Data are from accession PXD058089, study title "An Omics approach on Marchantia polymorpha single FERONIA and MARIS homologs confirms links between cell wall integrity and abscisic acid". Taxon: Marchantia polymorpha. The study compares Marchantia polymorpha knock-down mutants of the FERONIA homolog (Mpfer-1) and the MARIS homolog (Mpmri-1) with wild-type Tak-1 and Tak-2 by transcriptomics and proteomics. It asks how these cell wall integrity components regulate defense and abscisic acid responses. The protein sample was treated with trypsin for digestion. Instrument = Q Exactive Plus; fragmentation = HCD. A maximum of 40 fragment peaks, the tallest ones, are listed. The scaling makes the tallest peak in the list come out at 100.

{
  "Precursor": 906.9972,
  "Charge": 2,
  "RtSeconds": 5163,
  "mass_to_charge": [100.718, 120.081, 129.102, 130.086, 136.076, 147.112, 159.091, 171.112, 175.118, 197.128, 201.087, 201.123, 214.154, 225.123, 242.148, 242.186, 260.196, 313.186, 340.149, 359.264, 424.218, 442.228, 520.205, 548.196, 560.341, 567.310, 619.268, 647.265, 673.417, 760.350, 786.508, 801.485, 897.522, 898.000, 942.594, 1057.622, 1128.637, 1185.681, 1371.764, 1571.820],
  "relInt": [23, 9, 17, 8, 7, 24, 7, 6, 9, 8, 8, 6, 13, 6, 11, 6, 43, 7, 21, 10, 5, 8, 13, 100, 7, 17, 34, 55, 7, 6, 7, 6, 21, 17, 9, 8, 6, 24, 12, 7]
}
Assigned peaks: {"147.112": "y1", "560.341": "y6", "673.417": "y7", "786.508": "y8", "942.594": "y10", "1057.622": "y11", "1185.681": "y13", "1371.764": "y14", "1571.820": "y16", "242.148": "b2", "313.186": "b3", "442.228": "b4", "129.102": "y1-H2O", "130.086": "y1-NH3", "225.123": "b2-NH3", "424.218": "b4-H2O", "214.154": "a2", "898.000": "prec-H2O++", "159.091": "imm(W)"}
Likeliest peptide: QIAEWGADGVIIGSAVVK 0.99
PTMs: none; Chemical formula: C82H133N21O25; Monoisotopic mass: 1811.9781 Da; Mass error: +0.9 ppm; Explained intensity: 33%; Bonds covered: 10 of 17; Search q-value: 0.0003; Observed mass: 1811.980 Da; Residues the ladder does not order: Q1-I2, G6-A7, G9-V10, G13-V17